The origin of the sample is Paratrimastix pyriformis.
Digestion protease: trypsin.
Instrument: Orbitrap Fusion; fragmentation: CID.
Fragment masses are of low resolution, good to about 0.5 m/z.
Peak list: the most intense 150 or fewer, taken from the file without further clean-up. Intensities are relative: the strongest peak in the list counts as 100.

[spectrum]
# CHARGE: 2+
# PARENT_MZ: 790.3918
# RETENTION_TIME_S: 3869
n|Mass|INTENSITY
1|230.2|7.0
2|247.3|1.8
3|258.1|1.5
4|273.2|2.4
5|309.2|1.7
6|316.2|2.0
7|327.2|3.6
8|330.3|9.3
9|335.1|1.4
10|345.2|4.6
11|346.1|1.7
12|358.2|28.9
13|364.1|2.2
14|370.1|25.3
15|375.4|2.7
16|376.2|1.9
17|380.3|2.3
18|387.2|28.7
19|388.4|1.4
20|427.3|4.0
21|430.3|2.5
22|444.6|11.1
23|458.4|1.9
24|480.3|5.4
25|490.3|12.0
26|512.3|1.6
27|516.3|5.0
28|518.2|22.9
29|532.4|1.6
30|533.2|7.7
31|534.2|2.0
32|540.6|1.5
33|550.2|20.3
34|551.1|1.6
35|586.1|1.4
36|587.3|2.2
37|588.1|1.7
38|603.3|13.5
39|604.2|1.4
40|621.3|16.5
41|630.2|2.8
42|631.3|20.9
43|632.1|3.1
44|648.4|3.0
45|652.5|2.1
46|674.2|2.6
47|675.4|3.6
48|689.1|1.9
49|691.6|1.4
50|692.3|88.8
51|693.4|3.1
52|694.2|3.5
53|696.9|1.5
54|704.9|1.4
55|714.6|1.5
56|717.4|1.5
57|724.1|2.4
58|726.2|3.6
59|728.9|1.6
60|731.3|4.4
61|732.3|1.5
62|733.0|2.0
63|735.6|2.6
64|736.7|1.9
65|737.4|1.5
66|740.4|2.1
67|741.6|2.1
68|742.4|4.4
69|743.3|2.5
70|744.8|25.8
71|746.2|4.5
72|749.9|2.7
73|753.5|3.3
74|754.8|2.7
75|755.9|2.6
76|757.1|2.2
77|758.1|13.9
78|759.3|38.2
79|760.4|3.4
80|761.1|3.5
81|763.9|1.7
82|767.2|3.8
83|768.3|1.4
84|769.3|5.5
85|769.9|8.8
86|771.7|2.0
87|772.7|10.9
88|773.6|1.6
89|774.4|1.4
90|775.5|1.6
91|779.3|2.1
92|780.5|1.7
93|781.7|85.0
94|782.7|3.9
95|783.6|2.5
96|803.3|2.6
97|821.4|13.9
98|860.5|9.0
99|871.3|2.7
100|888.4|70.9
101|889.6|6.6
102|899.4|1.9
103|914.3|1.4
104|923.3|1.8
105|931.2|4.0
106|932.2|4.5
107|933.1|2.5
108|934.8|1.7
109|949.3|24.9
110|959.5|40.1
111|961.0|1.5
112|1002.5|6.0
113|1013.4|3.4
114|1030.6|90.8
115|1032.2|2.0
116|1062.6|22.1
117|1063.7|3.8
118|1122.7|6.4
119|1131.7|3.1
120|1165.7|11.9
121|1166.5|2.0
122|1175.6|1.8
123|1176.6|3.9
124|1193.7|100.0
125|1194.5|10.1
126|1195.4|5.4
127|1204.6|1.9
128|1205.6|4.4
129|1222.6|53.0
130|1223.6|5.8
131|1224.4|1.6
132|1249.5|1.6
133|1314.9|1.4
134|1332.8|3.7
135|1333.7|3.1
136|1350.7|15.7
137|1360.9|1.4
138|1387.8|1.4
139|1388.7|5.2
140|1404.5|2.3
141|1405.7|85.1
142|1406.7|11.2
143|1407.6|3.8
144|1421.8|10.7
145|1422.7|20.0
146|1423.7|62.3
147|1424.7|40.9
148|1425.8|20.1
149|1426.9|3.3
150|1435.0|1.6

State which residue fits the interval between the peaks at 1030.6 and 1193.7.
gap=163.1; residue=tyrosine (Y); residue mass=163.1

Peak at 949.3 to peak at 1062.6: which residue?
With a residue mass of 113.1, leucine or isoleucine (L/I) matches the gap of 113.3.

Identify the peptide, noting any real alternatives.
(+229.16)-QC(+57.02)LQEAAYPDR (prob. 0.99)

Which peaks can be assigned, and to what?
387.2 is y3+, 550.2 is y4+, 621.3 is y5+, 692.3 is y6+, 821.4 is y7+, 949.3 is y8+, 1062.6 is y9+, 1222.6 is y10+, 358.2 is b1+, 518.2 is b2+, 631.3 is b3+, 759.3 is b4+, 888.4 is b5+, 959.5 is b6+, 1030.6 is b7+, 1193.7 is b8+, 1405.7 is b10+, 370.1 is y3-NH3+, 533.2 is y4-NH3+, 674.2 is y6-H2O+, 1205.6 is y10-NH3+, 742.4 is b4-NH3+, 1176.6 is b8-NH3+, 1388.7 is b10-NH3+, 330.3 is a1+, 490.3 is a2+, 860.5 is a5+, 1165.7 is a8+, 603.3 is a3+ or y5-H2O+, 781.7 is precursor-H2O++, 388.4 is y3+ isotope, 534.2 is y4-NH3+ isotope, 551.1 is y4+ isotope, 693.4 is y6+ isotope, 743.3 is b4-NH3+ isotope, 760.4 is b4+ isotope, 889.6 is b5+ isotope, 1063.7 is y9+ isotope, 1194.5 is b8+ isotope, 1223.6 is y10+ isotope, 1406.7 is b10+ isotope

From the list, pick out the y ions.
y3, y4, y5, y6, y7, y8, y9 and y10.

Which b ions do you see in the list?
b1, b2, b3, b4, b5, b6, b7, b8 and b10.